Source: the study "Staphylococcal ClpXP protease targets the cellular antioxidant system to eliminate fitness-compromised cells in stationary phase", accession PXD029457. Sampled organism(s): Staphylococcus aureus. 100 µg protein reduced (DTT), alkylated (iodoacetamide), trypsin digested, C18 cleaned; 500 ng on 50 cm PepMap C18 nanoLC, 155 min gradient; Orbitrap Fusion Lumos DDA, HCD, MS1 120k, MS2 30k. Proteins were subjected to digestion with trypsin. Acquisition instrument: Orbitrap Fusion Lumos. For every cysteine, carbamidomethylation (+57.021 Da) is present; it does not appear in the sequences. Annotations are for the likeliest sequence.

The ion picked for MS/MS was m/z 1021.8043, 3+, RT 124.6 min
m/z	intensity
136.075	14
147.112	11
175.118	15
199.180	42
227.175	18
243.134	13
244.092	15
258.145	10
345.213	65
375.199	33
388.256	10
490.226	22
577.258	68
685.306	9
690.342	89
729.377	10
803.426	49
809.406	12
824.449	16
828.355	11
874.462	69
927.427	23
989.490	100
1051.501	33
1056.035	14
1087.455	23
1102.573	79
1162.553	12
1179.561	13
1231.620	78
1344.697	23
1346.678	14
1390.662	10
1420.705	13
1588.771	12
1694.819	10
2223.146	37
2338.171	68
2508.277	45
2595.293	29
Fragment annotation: y1 147.112; y3 388.256; y6 809.406; y8 1051.501; y9 1179.561; b7 828.355; b8 927.427; b9 1087.455; y2-NH3 258.145; y9-NH3 1162.553; y11-NH3 1390.662; Y immonium 136.075
Assignment: YPADFSFVCPTELEDLQNQYEELQK (90%)
Calculated mass: 3062.3855 Da; Matched intensity: 15%; Bonds covered: 8 of 24; From protein: Alkyl hydroperoxide reductase C (ahpC, P0A0B5); Organism: Staphylococcus aureus; Cleavage: one end was not made by the enzyme